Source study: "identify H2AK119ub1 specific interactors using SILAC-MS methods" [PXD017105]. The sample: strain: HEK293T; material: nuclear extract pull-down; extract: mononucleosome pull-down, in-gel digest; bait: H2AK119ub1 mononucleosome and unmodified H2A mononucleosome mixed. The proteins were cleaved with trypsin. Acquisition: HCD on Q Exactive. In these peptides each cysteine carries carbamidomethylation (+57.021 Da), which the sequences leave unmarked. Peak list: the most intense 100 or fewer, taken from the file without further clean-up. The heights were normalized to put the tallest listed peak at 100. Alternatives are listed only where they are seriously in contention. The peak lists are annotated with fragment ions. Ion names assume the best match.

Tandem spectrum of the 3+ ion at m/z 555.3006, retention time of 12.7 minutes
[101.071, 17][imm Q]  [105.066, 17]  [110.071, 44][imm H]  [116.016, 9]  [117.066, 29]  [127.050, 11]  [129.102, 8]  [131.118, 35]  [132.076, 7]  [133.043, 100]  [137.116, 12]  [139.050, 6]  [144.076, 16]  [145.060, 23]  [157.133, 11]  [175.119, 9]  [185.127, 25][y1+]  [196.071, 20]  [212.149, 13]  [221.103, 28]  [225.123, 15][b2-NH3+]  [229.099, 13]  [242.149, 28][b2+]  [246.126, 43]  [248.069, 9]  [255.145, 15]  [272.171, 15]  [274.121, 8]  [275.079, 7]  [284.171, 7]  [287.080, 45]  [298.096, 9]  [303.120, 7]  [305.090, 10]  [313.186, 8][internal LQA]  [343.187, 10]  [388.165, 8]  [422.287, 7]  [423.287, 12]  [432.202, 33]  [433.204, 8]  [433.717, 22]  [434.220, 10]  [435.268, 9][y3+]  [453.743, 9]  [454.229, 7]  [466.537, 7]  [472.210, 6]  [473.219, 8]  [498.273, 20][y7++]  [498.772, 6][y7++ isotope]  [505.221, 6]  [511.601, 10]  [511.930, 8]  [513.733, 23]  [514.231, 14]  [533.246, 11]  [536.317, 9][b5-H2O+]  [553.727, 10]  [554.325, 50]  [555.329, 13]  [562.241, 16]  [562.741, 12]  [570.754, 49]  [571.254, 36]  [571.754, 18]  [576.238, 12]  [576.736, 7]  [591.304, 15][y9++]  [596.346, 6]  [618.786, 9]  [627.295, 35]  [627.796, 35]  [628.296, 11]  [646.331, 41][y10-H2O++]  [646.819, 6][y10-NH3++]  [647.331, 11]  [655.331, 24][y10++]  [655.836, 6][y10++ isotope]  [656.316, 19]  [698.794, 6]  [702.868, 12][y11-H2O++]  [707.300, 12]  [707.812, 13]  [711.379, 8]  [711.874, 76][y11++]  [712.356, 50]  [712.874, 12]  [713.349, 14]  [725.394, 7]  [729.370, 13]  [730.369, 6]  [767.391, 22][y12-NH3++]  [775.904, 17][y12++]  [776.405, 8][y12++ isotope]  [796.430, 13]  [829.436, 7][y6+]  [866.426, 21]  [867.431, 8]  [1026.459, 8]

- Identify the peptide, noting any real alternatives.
  LQLQADR[Label:13C(6)15N(4)]HQEHIR[Label:13C(6)15N(4)]
Assignment confidence: 99%

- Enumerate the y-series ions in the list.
  y1, y3, y6, y7, y9, y10, y11 and y12.

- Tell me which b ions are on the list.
  b2.

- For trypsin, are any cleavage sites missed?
  No missed sites.

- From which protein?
  DNA repair protein RAD50 (RAD50, Q92878), residues 353 to 365.